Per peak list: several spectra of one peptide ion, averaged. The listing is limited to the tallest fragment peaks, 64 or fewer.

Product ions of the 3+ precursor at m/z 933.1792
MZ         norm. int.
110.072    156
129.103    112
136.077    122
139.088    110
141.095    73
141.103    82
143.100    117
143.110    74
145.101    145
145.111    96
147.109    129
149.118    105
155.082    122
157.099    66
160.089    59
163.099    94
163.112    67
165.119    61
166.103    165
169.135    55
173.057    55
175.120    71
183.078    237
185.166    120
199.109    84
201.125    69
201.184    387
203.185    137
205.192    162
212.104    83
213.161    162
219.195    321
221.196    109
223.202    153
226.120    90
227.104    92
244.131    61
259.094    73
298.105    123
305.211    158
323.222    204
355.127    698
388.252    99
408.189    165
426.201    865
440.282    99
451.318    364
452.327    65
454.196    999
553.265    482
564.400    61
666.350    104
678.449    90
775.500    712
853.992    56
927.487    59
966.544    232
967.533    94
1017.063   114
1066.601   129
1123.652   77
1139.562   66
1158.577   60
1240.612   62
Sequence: [iTRAQ8plex]-Q[Gln->pyro-Glu]ADGVVIVTPEYNYSVPGGLK[iTRAQ8plex]
P(correct): 60%
Other contenders: none
Fragment assignments: 775.500 [y5]; 451.318 [y1]; 305.211 [intact tag]; 136.077 [imm Y]; 388.252 [y5(2+)]; 678.449 [y4]; 452.327 [y1 iso1]; 564.400 [y2]; 927.487 [p-NH3(3+)]

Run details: Biological source: Escherichia coli. Fragmentation = HCD.